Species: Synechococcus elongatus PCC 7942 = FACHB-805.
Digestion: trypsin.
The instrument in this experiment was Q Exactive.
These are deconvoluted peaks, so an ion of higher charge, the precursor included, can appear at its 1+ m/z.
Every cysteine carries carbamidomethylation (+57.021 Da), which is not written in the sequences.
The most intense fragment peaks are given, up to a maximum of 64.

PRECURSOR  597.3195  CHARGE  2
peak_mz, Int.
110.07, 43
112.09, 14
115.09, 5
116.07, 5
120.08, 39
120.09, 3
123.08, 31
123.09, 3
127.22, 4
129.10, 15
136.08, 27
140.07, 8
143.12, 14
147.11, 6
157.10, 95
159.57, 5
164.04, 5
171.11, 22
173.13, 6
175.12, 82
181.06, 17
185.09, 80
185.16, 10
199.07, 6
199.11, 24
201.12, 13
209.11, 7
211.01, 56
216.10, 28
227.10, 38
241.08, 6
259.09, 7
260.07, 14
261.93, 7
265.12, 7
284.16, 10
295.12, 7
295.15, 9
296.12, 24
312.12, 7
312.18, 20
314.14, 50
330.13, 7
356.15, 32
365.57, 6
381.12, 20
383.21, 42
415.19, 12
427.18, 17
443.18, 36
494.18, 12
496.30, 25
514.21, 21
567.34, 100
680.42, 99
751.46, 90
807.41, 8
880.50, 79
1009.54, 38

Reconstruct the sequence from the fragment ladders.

Neutral mass 1192.624 Da (precursor m/z 597.3195, 2+).

For the y series, read from the C-terminus and start from water plus a proton (19.018):
y1 175.12: +156.10 = R
y2 312.18: +137.06 = H
y3 383.21: +71.03 = A
y4 496.30: +113.09 = L/I
y5 567.34: +71.04 = A
y6 680.42: +113.08 = L/I
y7 751.46: +71.04 = A
y8 880.50: +129.04 = E
y9 1009.54: +129.04 = E
From the last y ion to the whole peptide (MH+): 184.09 = a mass that would fit P + S

The b ions, taken from the N-terminus, build up from a proton (1.007):
b2 185.09: +184.08 = a mass that would fit P + S
b3 314.14: +129.05 = E
b4 443.18: +129.04 = E
b5 514.21: +71.03 = A

Combined: (184.08 Da)EEALALAHR. These steps give only the mass of each gap. L = Leu or Ile.

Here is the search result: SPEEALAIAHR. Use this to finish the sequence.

184.08: SP, 184.085 by calculation
Calculated mass 1192.620 Da; observed 1192.624 Da.

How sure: near certain
Peak labels: 110.07 imm. H | 112.09 imm. R-17 | 157.10 a2 | 175.12 y1 | 185.09 b2 | 199.11 internal-PE-28 | 209.11 internal-AH | 227.10 internal-PE | 241.08 internal-EE-18 | 259.09 internal-EE | 295.15 y2-17 | 296.12 b3-18 | 312.18 y2 | 314.14 b3 | 356.15 internal-PEE | 383.21 y3 | 427.18 internal-PEEA | 443.18 b4 | 496.30 y4 | 514.21 b5 | 567.34 y5 | 680.42 y6 | 751.46 y7 | 880.50 y8 | 1009.54 y9